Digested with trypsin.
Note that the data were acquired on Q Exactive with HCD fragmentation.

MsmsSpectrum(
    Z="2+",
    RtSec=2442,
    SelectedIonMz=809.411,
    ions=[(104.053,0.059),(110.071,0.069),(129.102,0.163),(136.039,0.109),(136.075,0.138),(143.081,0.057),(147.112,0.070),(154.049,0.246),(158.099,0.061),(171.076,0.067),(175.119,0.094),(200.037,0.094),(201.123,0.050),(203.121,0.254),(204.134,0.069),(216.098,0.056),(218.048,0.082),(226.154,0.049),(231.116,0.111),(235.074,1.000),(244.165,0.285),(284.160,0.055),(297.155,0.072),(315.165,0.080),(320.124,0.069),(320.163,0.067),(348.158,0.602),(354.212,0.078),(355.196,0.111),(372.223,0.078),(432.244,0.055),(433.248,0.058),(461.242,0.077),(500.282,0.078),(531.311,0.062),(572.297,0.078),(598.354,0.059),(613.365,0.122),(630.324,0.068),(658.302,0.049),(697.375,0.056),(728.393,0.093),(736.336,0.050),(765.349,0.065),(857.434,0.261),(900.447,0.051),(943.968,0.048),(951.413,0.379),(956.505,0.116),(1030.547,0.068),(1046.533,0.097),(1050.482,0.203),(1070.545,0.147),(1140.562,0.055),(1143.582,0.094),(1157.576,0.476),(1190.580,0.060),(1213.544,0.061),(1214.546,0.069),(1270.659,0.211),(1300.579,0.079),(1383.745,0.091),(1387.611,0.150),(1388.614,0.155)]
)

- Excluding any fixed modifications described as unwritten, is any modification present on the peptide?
  Yes, it bears oxidation on M2.

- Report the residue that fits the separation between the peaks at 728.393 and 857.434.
  The step is 129.041; glutamate (E) has residue mass 129.043 and matches it.

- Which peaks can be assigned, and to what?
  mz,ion
235.074,b2
348.158,b3
1157.576,y10
244.165,y2
857.434,y7
1270.659,y11
129.102,y1-H2O
1070.545,y9
613.365,y5
956.505,y8
355.196,y3-NH3
728.393,y6
1383.745,y12
315.165,internal-LSN
372.223,y3
500.282,y4
354.212,y3-H2O
461.242,b4
297.155,internal-LSN-H2O
147.112,y1
171.076,b2-CH4SO
320.163,a3
104.053,imm M
433.248,a4
284.160,b3-CH4SO
201.123,internal-LS
226.154,y2-H2O

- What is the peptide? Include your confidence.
  #1 SM(ox)ILSNVEDLQQPK (99%)
Looks chimeric with: MVSSYVGENAEFER, charge 2, m/z 809.36; its peaks: y1 175.119, b2 231.116, y6 765.349, y8 951.413, y9 1050.482, y10 1213.544, y11 1300.579, y12 1387.611